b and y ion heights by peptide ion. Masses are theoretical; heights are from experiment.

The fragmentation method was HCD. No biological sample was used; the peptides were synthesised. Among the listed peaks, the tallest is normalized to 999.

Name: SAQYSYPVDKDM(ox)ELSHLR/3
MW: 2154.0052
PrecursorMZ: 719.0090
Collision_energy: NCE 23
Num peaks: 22
159.0764 140 b2
175.1190 30 y1
287.1350 310 b3
288.2030 20 y2
450.1983 160 b4
451.2317 30 y7(2+)
512.2939 60 y4
537.2303 100 b5
572.7926 30 y9(2+)
625.3780 30 y5
630.3061 50 y10(2+)
679.8403 20 y11(2+)
700.2937 70 b6
701.3032 50 b12(2+)
728.3666 999 y12(2+)
754.4206 30 y6
765.8245 20 b13(2+)
809.8983 440 y13(2+)
853.4143 859 y14(2+)
934.9460 939 y15(2+)
990.9540 70 b17(2+)
998.9753 130 y16(2+)

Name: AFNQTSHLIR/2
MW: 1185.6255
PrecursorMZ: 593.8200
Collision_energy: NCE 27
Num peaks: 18
175.1190 240 y1
219.1128 260 b2
288.2030 180 y2
333.1557 120 b3
401.2871 180 y3
427.7458 70 y7(2+)
461.2143 70 b4
484.7672 999 y8(2+)
538.3460 200 y4
558.3015 410 y9(2+)
562.2620 80 b5
625.3780 490 y5
726.4257 689 y6
786.3529 60 b7
854.4843 400 y7
899.4370 100 b8
968.5272 619 y8
1012.5211 130 b9

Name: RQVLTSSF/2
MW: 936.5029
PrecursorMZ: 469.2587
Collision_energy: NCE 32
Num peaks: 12
166.0863 999 y1
249.1634 50 b4(2+)
253.1183 490 y2
285.1670 50 b2
299.6872 90 b5(2+)
340.1503 30 y3
384.2354 310 b3
441.1980 10 y4
497.3195 450 b4
598.3671 390 b5
685.3992 440 b6
772.4312 470 b7

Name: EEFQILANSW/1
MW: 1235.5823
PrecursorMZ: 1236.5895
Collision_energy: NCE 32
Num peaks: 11
205.0972 80 y1
259.0925 739 b2
292.1292 150 y2
406.1609 539 b3
477.2092 80 y4
534.2195 999 b4
590.2933 100 y5
647.3035 669 b5
703.3774 40 y6
760.3876 120 b6
831.4359 80 y7

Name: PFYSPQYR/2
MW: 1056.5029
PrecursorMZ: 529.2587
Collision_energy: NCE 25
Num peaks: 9
175.1190 10 y1
245.1284 450 b2
408.1918 110 b3
480.7323 20 y7(2+)
495.2238 70 b4
563.2936 230 y4
650.3256 330 y5
813.3890 999 y6
960.4574 320 y7